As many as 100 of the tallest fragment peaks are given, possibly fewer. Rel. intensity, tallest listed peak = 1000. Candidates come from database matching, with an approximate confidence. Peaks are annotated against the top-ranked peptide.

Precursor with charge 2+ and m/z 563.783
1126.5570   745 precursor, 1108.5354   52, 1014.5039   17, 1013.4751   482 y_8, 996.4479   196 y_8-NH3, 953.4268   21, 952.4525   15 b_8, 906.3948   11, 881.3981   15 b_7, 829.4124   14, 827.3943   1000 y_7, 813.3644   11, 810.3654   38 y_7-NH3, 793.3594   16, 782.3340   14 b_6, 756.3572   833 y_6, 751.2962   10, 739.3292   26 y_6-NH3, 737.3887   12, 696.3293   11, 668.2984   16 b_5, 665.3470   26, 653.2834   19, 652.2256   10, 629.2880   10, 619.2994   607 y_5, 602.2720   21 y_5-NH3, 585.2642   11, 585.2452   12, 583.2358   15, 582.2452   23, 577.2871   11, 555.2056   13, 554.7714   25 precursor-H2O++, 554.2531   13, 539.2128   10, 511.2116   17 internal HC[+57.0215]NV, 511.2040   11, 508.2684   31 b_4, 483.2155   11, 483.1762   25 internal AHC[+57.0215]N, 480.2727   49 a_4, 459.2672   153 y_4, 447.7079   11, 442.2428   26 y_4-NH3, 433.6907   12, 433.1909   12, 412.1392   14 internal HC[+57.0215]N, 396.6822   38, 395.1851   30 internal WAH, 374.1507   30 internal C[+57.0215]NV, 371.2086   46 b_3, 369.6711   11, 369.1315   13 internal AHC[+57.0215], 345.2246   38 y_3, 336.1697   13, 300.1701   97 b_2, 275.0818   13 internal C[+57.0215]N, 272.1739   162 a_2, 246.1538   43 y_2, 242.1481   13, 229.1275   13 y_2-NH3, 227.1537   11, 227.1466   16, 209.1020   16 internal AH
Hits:
#1 LWAHC[+57.0215]NVAR	almost certain, 99%
Modified residues: carbamidomethylation on C5
Molecular formula: C49H75N17O12S
Calculated mass: 1125.5502 Da
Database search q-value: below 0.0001
Protein: 5-aminolevulinate synthase (CCNA_01417, A0A0H3C6H4)
Position in protein: 394-402
Organism: Caulobacter vibrioides
Measured neutral mass: 1125.551 Da
Residues the ladder does not order: none

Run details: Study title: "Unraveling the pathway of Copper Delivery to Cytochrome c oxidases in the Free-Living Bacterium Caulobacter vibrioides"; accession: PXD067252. Sample organism: Caulobacter vibrioides NA1000. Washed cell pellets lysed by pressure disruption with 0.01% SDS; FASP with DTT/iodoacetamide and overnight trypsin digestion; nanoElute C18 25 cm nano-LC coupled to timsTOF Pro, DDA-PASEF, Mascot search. Sample conditions: strain: NA1000; material: whole cells. Digestion: trypsin. Mass spectrometer used: timsTOF Pro.